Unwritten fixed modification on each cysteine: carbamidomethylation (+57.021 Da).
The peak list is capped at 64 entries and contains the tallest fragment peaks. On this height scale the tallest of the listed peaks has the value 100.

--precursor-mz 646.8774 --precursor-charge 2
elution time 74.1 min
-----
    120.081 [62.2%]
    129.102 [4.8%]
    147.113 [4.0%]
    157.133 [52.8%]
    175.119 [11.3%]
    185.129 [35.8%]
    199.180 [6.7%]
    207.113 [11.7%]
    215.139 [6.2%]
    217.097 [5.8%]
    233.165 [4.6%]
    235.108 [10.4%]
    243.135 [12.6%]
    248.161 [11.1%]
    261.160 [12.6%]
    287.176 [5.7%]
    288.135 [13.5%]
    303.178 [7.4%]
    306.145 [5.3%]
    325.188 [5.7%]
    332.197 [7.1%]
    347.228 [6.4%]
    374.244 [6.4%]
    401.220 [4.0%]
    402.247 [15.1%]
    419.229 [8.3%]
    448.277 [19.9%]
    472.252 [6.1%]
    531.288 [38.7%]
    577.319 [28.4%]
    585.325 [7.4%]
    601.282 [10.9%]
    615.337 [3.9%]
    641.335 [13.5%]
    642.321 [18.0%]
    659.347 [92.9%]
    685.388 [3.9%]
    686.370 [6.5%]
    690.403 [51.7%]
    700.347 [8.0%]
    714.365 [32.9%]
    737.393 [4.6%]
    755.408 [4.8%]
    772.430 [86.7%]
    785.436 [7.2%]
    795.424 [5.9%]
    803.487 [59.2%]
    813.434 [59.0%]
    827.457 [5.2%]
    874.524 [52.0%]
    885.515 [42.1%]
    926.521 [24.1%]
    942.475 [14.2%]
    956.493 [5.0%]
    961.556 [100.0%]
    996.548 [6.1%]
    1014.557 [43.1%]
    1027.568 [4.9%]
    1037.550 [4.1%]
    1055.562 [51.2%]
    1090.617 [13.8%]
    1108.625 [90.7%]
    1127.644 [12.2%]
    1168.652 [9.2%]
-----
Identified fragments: imm F at 120.081; y1-H2O at 129.102; y1 at 147.113; a2 at 157.133; b2 at 185.129; int FS-CO at 207.113; int LE-CO at 215.139; int FS-H2O at 217.097; int LF-CO at 233.165; int FS at 235.108; int LE at 243.135; y2 at 248.161; int LF at 261.160; int FSA-H2O at 288.135; int FSA at 306.145; b3 at 332.197; y3 at 347.228; b4-H2O at 401.220; y7^2+ at 402.247; b4 at 419.229; y4 at 448.277; b5-H2O at 472.252; y5 at 577.319; y6 at 690.403; y7 at 803.487; y8 at 874.524; y9 at 961.556; y10-H2O at 1090.617; y10 at 1108.625
Match: ALFSALLETVTK
Conf.: confident, 99%
Modified residues: none
Mass error: +1.2 ppm
Matched intensity: 52%
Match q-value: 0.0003
Precursor neutral mass: 1291.740 Da
Order taken from the database: A1-L2

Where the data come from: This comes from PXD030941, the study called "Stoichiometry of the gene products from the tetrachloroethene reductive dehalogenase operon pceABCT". The proteins were cleaved with trypsin. Instrument of acquisition: Orbitrap Exploris 480.